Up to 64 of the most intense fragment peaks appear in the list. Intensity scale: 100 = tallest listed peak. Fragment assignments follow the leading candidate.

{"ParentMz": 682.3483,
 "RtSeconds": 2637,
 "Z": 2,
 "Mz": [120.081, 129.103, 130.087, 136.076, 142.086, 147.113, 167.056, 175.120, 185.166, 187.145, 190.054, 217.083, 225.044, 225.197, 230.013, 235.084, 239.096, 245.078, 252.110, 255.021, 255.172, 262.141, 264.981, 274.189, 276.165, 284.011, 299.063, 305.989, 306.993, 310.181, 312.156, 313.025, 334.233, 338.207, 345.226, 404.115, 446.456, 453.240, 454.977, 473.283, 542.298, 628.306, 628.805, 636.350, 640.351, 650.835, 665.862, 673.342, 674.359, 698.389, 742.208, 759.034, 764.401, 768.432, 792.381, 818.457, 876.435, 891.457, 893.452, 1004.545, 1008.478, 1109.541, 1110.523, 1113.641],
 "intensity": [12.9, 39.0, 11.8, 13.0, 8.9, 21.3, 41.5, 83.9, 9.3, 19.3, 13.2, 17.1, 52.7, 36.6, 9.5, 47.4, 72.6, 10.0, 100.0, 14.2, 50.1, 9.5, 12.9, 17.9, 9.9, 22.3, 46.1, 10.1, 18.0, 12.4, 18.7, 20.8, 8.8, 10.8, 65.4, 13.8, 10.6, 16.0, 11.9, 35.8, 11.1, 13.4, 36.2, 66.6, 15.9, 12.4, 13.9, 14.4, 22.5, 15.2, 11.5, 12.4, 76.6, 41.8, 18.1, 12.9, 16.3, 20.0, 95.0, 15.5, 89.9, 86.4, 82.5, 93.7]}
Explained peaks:
m/z 175.120: y1 +R
m/z 274.189: y2 +V
m/z 345.226: y3 +A
m/z 473.283: y4 +Q
m/z 636.350: y5 +Y
m/z 893.452: y7 +EQ
m/z 1008.478: y8 +D
m/z 142.086: b1 +(ac)-V
m/z 255.172: b2 +L
m/z 338.207: b3-H2O
m/z 453.240: b4-H2O
m/z 673.342: precursor-H2O 2+
m/z 136.076: Y immonium
Best hit: (ac)-VLTDEQYQAVR [99%]
Mods: acetylation on the N-terminus | Chemical formula: C59H94N16O21 | Monoisotopic mass: 1362.6779 Da | Intensity explained: 29% | Protein match: Apoptosis-associated speck-like protein containing a CARD (PYCARD, Q9ULZ3) | Measured neutral mass: 1362.682 Da

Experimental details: The biological source of the sample is Homo sapiens. For digestion, trypsin was used. Fragmentation was carried out by HCD.